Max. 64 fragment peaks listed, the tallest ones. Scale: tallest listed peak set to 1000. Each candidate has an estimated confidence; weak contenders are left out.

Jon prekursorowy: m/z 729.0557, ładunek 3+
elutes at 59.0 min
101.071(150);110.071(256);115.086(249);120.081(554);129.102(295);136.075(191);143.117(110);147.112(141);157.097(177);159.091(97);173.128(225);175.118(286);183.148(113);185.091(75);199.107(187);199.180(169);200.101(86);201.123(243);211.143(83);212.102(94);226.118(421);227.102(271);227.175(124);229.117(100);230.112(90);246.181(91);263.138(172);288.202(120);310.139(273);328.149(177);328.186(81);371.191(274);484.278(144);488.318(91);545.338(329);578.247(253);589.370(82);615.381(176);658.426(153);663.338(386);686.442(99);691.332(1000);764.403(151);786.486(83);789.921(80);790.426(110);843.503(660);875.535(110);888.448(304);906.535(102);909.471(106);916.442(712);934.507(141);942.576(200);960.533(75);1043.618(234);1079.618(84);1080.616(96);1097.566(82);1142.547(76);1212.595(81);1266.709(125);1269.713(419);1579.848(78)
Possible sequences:
- (cam)-RFC(cam)GLPQPETVGQLGTVLR (70%)
- something unlisted (30%)
Marked peaks:
mz,ion
101.07,immonium Q
120.08,immonium F
129.10,VG-CO internal
157.10,VG internal
173.13,TV-CO internal
175.12,y1
183.15,LP-CO internal
199.11,PE-CO internal
201.12,TV internal
211.14,LP internal
226.12,PQ internal
227.10,PE internal
288.20,y2
310.14,PET-H2O internal
328.15,PET internal
488.32,y4
545.34,y5
578.25,b4
658.43,y6
663.34,a5
691.33,b5
786.49,y7
843.50,y8
888.45,a7
916.44,b7
942.58,y9
1043.62,y10
1142.55,b9
1269.71,y12

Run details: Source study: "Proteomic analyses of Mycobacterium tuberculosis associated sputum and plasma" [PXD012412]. Species in the dataset: Mycobacterium tuberculosis and Homo sapiens. The sample: extract: FASP tryptic digest. For digestion, trypsin was used. Acquired on Q Exactive with HCD.